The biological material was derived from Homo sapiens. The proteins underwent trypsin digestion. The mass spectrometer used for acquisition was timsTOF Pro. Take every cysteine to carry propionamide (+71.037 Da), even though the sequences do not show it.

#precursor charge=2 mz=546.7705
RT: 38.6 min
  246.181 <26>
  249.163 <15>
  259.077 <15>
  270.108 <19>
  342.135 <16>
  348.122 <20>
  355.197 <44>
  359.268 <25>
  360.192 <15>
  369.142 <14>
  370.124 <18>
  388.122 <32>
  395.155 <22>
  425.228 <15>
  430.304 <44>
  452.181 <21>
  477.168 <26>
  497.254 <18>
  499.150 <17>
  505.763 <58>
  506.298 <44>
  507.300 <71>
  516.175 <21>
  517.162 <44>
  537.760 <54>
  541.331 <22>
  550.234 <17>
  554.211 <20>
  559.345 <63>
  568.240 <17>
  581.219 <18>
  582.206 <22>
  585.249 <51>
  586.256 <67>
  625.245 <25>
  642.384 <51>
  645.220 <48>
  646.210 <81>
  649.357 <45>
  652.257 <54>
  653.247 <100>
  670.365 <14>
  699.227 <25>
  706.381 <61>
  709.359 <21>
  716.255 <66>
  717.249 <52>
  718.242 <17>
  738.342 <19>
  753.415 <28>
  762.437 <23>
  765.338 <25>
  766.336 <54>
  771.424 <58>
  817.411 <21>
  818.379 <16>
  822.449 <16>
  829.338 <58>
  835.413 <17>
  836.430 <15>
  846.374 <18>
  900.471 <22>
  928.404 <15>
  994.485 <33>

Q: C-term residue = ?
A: Lysine (K).

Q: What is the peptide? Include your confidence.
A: QEEM(ox)EALVK
Reliability: 0.99
Close rivals: none in contention

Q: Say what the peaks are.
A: 246.181 = y2, 348.122 = int(M(ox)EA), 359.268 = y3, 369.142 = b3-H2O, 370.124 = b3-NH3, 430.304 = y4, 477.168 = int(EM(ox)EA), 516.175 = b4-H2O, 517.162 = b4-NH3, 537.760 = precursor-H2O(2+), 541.331 = y5-H2O, 559.345 = y5, 642.384 = y6-CH4SO, 645.220 = b5-H2O, 646.210 = b5-NH3, 706.381 = y6, 716.255 = b6-H2O, 717.249 = b6-NH3, 771.424 = y7-CH4SO, 817.411 = y7-H2O, 829.338 = b7-H2O, 900.471 = y8-CH4SO, 928.404 = b8-H2O

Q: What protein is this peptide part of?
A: Dihydropyrimidinase-related protein 2 (DPYSL2, Q16555), residues 149 to 157.

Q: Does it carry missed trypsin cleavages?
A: The peptide contains none.